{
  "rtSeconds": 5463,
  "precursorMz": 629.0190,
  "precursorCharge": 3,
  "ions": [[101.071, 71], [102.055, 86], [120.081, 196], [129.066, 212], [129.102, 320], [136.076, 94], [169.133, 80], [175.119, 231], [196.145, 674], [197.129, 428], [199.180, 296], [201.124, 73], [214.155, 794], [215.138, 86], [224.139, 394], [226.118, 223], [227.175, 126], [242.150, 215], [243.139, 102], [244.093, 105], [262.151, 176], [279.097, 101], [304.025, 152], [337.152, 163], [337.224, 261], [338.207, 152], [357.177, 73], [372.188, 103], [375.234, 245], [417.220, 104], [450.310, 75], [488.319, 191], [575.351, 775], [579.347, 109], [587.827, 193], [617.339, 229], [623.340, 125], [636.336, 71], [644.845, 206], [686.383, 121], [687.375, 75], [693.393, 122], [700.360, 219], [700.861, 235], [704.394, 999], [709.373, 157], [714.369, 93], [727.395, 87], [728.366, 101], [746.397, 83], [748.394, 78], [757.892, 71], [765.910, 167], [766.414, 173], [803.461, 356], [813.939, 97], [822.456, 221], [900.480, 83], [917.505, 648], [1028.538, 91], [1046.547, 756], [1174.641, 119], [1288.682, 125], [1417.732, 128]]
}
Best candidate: QIIIENKENVESLLSR
Certainty: secure
Modifications: none; Source protein: Methyl-accepting chemotaxis protein (HCBAA847_1288, A0AAI8MNK5); Observed mass: 1884.035 Da; Residues the ladder does not order: Q1-I2
Peak annotations: y1 175.119, y2 262.151, y3 375.234, y4 488.319, y5 575.351, y6 704.394, y7 803.461, y8 917.505, y9 1046.547, y10 1174.641, y10++ 587.827, y11 1288.682, y11++ 644.845, y12 1417.732, y12++ 709.373, y13++ 765.910, y14++ 822.456, b2 242.150, y6-H2O 686.383, y8-NH3 900.480, y9-H2O 1028.538, y11-NH3++ 636.336, y12-H2O++ 700.360, y12-NH3++ 700.861, y14-NH3++ 813.939, b2-H2O 224.139, b3-H2O 337.224, b3-NH3 338.207, b4-H2O 450.310, b5-H2O 579.347, b6-H2O 693.393, a1 101.071, a2 214.155, precursor-NH3+++ 623.340, int(II-CO) 199.180, int(SL) 201.124, int(II) 227.175, int(EN) 244.093, int(IEN) 357.177, int(ENK) 372.188, E immonium 102.055, y13++ isotope 766.414

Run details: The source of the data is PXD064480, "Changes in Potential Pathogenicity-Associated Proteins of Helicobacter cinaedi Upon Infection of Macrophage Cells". The analysed material came from Helicobacter cinaedi CCUG 18818 = ATCC BAA-847. The sample: strain: ATCC BAA-847. The digestion used trypsin. The spectra were recorded on Q Exactive HF.